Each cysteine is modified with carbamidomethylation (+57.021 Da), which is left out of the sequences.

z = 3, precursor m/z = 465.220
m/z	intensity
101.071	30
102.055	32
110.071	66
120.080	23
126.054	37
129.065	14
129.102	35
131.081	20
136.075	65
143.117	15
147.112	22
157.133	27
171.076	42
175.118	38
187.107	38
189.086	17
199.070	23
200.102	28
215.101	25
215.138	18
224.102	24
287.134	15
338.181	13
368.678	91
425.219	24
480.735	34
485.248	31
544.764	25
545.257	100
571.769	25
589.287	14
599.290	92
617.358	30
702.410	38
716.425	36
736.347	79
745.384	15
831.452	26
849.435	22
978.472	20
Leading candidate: ESAQEIHNFYR
Est. probability: 0.99
Next best: nothing close
Explained intensity: 64% | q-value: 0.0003
Assignments:
m/z 175.118: y1
m/z 338.181: y2
m/z 485.248: y3
m/z 599.290: y4
m/z 736.347: y5
m/z 368.678: y5²⁺
m/z 849.435: y6
m/z 425.219: y6²⁺
m/z 978.472: y7
m/z 589.287: y9²⁺
m/z 480.735: y7-H2O²⁺
m/z 544.764: y8-H2O²⁺
m/z 545.257: y8-NH3²⁺
m/z 199.070: b2-H2O
m/z 102.055: a1
m/z 189.086: a2
m/z 200.102: internal AQ
m/z 287.134: internal SAQ
m/z 101.071: imm. Q
m/z 110.071: imm. H
m/z 120.080: imm. F
m/z 136.075: imm. Y

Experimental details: Species of origin: Actinia fragacea. Sample details: extract: SDT buffer protein extract, trypsin digest. Digestion enzyme: trypsin. Acquired on Q Exactive HF with HCD.